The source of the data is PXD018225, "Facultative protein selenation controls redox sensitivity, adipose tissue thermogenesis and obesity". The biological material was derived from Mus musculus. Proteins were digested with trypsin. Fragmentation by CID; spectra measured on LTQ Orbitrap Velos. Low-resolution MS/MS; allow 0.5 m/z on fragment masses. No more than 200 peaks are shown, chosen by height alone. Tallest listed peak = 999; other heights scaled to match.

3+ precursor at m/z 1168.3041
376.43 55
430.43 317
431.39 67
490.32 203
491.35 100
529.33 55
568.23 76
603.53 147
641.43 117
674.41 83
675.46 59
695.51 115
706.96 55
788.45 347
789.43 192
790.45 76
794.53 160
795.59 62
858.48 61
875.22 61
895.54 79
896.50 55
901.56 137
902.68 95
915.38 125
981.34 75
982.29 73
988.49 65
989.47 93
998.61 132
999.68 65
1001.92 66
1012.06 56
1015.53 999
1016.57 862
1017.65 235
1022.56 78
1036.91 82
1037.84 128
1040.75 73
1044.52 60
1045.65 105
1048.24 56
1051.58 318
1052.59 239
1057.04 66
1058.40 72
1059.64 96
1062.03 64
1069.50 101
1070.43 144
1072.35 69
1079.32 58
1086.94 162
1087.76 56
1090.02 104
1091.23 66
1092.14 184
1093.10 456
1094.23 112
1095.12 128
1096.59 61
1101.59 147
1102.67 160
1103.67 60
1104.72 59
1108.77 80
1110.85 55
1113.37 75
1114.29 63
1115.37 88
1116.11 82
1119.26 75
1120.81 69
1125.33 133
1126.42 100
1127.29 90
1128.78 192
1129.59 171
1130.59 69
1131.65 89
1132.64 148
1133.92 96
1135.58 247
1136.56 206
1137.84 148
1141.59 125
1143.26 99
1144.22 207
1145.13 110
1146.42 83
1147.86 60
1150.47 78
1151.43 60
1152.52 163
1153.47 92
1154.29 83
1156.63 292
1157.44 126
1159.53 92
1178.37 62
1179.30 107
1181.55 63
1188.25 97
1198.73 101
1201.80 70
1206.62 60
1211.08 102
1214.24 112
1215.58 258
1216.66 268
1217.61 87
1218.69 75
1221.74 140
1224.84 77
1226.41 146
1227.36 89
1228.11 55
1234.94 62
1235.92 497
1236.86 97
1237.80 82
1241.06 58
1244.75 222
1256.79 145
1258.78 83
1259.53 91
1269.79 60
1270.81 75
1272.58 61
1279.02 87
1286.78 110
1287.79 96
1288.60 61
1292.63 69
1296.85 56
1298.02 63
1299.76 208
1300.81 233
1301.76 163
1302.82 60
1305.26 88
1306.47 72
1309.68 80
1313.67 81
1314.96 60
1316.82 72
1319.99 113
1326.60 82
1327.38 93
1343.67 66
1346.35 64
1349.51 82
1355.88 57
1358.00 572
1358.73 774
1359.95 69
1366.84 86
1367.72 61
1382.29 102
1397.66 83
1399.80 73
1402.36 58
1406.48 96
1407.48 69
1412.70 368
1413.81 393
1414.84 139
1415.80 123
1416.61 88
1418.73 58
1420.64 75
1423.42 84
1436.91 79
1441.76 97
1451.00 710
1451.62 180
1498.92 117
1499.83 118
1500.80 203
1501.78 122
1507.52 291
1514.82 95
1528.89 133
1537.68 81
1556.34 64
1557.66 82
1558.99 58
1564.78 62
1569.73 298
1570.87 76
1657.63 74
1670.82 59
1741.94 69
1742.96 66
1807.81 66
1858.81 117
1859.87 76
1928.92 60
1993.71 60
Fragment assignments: 490.32 (y2 +NK[+229.1629]), 603.53 (y3 +I), 674.41 (y4 +A), 788.45 (y5 +N), 901.56 (y6 +L), 1015.53 (y7 +N), 1128.78 (y8 +I), 1215.58 (y9 +S), 1286.78 (y10 +A), 1102.67 (y19++), 430.43 (b2 +[+229.1629]-TV), 695.51 (b5 +PPA), 794.53 (b6 +V), 895.54 (b7 +T), 1051.58 (b9 +GV), 1152.52 (b10 +T), 1299.76 (b11 +F), 1412.70 (b12 +L), 1499.83 (b13 +S), 915.38 (b17++), 1044.52 (b19++ +EE), 1188.25 (b22++ +EAS), 1244.75 (b23++ +I), 1358.00 (b25++ +NL), 1451.00 (b27++ +NA), 1507.52 (b28++ +I), 1235.92 (b23-H2O++), 431.39 (b2 M+1), 789.43 (y5 M+1), 795.59 (b6 M+1), 896.50 (b7 M+1), 902.68 (y6 M+1), 1052.59 (b9 M+1), 1129.59 (y8 M+1), 1153.47 (b10 M+1), 1287.79 (y10 M+1), 1413.81 (b12 M+1)
Assignment: [+229.1629]-TVPPAVTGVTFLSGGQ[+0.9840]SEEEASINLNAINK[+229.1629]
Assignment confidence: 55%
Could also be: [+229.1629]-TVPPAVTGVTFLSGGQSEEEASINLNAINK[+229.1629] at M+1 20%; [+229.1629]-TVPPAVTGVTFLSGGQSEEEASIN[+0.9840]LNAINK[+229.1629] 5%
Neutral mass: 3501.890 Da